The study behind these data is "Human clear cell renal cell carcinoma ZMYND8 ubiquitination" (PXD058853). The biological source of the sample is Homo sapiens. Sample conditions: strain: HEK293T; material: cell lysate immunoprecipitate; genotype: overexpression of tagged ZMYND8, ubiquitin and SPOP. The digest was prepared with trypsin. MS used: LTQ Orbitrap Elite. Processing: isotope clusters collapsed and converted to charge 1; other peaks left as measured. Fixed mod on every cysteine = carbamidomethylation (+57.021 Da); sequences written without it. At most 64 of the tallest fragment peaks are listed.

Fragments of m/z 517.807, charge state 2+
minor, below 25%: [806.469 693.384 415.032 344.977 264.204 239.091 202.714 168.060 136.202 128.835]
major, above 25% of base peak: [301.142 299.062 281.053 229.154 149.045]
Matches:
1. MPLHTIIPL [more likely than not, 65%]
Peak annotations:
- 229.154: y2
- 693.384: b6
- 806.469: b7